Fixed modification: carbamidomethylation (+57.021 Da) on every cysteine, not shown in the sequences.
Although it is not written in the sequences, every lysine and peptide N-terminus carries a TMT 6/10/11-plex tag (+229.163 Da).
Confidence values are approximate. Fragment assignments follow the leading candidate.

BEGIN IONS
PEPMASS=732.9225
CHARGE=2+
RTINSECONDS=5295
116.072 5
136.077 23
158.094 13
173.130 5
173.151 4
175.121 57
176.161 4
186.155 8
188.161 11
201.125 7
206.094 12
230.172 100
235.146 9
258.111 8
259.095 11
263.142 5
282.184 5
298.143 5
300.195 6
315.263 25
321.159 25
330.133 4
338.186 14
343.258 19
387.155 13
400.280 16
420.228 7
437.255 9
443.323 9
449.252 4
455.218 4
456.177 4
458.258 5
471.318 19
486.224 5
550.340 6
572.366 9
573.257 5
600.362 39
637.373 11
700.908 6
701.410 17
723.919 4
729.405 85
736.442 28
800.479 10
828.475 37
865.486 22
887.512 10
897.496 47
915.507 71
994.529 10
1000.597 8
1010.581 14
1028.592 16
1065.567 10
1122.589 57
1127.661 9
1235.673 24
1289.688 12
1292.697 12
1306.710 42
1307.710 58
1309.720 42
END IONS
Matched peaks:
y1+ +R 175.121
y2+ +Y 338.186
y3+ +V 437.255
y4+ +I 550.340
y5+ +S 637.373
y6+ +V 736.442
y7+ +E 865.486
y8+ +E 994.529
y9+ +A 1065.567
y10+ +G 1122.589
b1+ +L 343.258
b2+ +G 400.280
b3+ +A 471.318
b4+ +E 600.362
b5+ +E 729.405
b6+ +V 828.475
b7+ +S 915.507
b8+ +I 1028.592
b9+ +V 1127.661
y1-NH3+ 158.094
y2-NH3+ 321.159
y3-NH3+ 420.228
b7-H2O+ 897.496
b8-H2O+ 1010.581
a1+ 315.263
a3+ 443.323
a4+ 572.366
a5+ 701.410
a6+ 800.479
a7+ 887.512
a8+ 1000.597
prec-H2O++ 723.919
SI-CO internal 173.130
SI internal 201.125
VY-CO internal 235.146
GAE internal 258.111
EE internal 259.095
VY internal 263.142
VSI-H2O internal 282.184
VSI internal 300.195
AEE internal 330.133
GAEE internal 387.155
immonium Y 136.077
whole tag 230.172
Call: LGAEEVSIVYR
Estimated confidence: 0.99
Competing matches: none found
Modified residues: only the fixed ones
Calculated mass: 1463.8187 Da
Precursor error: +8.0 ppm
Explained intensity: 77%
Bond coverage: 10 of 10
From protein: Glutamate synthase (NADPH), homotetrameric (Dhaf_3501, B8FQ58)
Species: Desulfitobacterium hafniense
Neutral mass: 1463.830 Da

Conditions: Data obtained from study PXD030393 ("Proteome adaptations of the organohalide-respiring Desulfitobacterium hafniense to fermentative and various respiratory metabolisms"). The sample is from Desulfitobacterium hafniense DCB-2. Recorded for this sample: strain: DCB-2; material: cells; extract: OFF-Gel peptide fraction; fraction: 02. The digesting enzyme was trypsin. The instrument was Orbitrap Fusion Lumos, and the fragmentation method was HCD.